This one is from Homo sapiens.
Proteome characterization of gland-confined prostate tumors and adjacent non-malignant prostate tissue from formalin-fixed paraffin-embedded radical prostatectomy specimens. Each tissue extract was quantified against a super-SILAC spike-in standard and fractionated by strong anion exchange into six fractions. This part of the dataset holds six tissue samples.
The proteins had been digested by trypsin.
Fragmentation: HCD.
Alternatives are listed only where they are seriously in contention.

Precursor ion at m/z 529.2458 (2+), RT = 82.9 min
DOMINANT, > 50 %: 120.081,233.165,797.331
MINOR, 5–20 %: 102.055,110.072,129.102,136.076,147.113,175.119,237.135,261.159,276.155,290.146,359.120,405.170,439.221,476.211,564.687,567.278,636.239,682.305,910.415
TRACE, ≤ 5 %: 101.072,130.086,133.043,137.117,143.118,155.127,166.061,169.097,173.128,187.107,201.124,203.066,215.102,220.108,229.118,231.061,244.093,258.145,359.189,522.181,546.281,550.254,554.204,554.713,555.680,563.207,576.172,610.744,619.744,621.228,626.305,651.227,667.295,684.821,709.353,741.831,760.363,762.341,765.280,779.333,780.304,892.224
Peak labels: 147.113 is y1 | 276.155 is y2 | 439.221 is y3 | 567.278 is y4 | 682.305 is y5 | 797.331 is y6 | 910.415 is y7 | 261.159 is b2 | 129.102 is y1-H2O | 130.086 is y1-NH3 | 258.145 is y2-H2O | 550.254 is y4-NH3 | 780.304 is y6-NH3 | 233.165 is a2 | 201.124 is internal IN[Deamidated]-CO | 203.066 is internal N[Deamidated]D-CO | 229.118 is internal IN[Deamidated] | 231.061 is internal N[Deamidated]D | 244.093 is internal DQ | 359.120 is internal N[Deamidated]DQ | 522.181 is internal N[Deamidated]DQY | 101.072 is immonium Q | 102.055 is immonium E | 120.081 is immonium F | 136.076 is immonium Y
Best hit: FIN[Deamidated]DQYEK
Posterior probability: 99%
Competing matches: n/a
Modifications: deamidation on N3
Formula: C48H68N10O17
Observed mass: 1056.477 Da